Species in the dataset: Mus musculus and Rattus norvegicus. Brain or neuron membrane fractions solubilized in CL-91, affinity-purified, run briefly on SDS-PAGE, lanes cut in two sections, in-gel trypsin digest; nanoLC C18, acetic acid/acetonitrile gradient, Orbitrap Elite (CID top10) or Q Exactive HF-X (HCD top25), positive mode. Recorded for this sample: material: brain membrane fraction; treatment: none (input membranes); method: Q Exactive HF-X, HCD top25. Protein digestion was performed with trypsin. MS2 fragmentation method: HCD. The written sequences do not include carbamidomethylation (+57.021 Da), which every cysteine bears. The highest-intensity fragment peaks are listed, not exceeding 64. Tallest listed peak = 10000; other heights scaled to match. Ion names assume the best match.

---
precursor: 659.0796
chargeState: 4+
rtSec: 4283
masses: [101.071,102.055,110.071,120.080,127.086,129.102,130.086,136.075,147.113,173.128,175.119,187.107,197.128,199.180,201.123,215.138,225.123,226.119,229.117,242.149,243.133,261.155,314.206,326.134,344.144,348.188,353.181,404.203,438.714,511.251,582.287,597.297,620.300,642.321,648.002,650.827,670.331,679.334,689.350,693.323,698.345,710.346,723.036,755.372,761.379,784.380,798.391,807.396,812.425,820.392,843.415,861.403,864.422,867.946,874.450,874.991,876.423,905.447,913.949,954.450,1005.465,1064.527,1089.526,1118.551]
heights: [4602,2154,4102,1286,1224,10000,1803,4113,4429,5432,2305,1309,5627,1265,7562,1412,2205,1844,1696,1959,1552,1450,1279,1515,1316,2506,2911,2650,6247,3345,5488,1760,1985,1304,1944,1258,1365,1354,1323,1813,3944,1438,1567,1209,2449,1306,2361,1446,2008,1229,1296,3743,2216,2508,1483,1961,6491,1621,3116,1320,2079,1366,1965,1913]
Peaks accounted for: 101.071 is immonium Q, 102.055 is immonium E, 110.071 is immonium H, 129.102 is y1-18, 130.086 is y1-17, 136.075 is immonium Y, 147.113 is y1, 197.128 is a2, 225.123 is b2, 261.155 is y2, 348.188 is y3, 353.181 is b3, 404.203 is y7^2, 511.251 is y4, 582.287 is y5, 679.334 is b6-18, 693.323 is y6-17, 710.346 is y6, 807.396 is y7, 820.392 is b14-17^2, 864.422 is y8, 905.447 is b16-17^2, 913.949 is b16^2, 954.450 is b8, 1064.527 is y10
Putative IDs:
* [Gln->pyro-Glu]-QLQDTKEQLEVHHSLGPQAYSNK, 99%
PTMs: cyclisation to pyroglutamate on the N-terminus
Calculated monoisotopic mass: 2632.2881 Da
Matched intensity: 46%
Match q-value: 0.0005
Source protein: Dystonin (Dst, Q91ZU6)
Neutral mass: 2632.289 Da
Stretches of unproven order: Q1-L2, D4-Q8, L9-H13, S14-L15